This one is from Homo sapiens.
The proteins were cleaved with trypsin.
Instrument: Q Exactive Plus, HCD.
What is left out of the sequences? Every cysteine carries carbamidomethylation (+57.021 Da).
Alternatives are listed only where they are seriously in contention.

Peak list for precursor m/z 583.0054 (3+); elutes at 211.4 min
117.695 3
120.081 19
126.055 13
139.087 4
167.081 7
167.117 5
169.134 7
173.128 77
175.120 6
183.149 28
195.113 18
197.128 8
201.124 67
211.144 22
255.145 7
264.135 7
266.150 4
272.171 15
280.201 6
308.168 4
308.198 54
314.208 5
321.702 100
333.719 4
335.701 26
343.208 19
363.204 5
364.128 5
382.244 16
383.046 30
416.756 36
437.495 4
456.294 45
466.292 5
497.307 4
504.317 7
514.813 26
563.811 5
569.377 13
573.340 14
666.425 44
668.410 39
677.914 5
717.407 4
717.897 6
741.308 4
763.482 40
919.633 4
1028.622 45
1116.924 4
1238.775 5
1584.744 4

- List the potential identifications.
  SLIPPIPVS[Phospho]PPILAPR
Confidence in the match: 0.99

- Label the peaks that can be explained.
  175.120: y1, 272.171: y2, 343.208: y3, 456.294: y4, 569.377: y5, 666.425: y6, 333.719: y6^2, 763.482: y7, 382.244: y7^2, 563.811: y10^2, 717.407: y13^2, 201.124: b2, 314.208: b3, 255.145: y2-NH3, 416.756: y8-H3PO4^2, 466.292: y9-H3PO4^2, 1028.622: y10-H3PO4, 514.813: y10-H3PO4^2, 1238.775: y12-H3PO4, 668.410: y13-H3PO4^2, 173.128: a2, 167.117: internal PP-CO, 169.134: internal PV-CO, 183.149: internal IP-CO, 195.113: internal PP, 197.128: internal PV, 211.144: internal IP, 308.198: internal IPP, 364.128: internal PVS[Phospho], 504.317: internal PPIPV

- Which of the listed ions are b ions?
  b2 and b3.

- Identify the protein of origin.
  DNA-binding protein RFX5 (RFX5, P48382), residues 339 to 354.

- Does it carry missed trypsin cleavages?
  There are none.